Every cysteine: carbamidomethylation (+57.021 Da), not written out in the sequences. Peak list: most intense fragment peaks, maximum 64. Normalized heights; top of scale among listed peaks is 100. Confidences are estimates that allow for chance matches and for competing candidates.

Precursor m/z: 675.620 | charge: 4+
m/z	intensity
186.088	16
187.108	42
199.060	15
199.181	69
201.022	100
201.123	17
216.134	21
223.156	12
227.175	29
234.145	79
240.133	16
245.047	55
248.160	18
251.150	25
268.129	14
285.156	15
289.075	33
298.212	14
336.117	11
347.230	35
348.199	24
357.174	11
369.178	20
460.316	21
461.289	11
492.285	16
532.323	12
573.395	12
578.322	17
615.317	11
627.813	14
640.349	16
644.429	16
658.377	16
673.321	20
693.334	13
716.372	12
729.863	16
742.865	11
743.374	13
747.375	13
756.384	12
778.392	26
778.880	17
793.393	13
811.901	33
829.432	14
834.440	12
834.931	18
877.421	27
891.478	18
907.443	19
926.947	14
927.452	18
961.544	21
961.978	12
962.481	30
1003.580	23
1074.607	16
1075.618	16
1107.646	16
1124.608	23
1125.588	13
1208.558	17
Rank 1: SVQGVTPLHLAAQEGHAEMVALLLSK, probability 90%
Mods: none
Chemical formula: C119H199N33O36S
Calculated monoisotopic mass: 2698.4476 Da
Backbone bonds with an ion: 10 of 25
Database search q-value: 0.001
Measured neutral mass: 2698.451 Da
Specificity: one end was not made by the enzyme
Stretches of unproven order: S1-V2, Q3-L10, A11-E14, G15-H16, E18-V20, S25-K26
Peak assignments:
187.108,b2
216.134,y2-18
234.145,y2
285.156,int. VQG
298.212,int. ALL
347.230,y3
348.199,int. PLH
460.316,y4
461.289,int. PLHL
532.323,int. PLHLA
573.395,y5
644.429,y6
716.372,b14^2+
747.375,b22^3+
834.440,y16^2+
1003.580,y9
1074.607,y10
1075.618,y10 isotope

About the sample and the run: Proteins were digested with trypsin. Instrument = Q Exactive HF; fragmentation = HCD.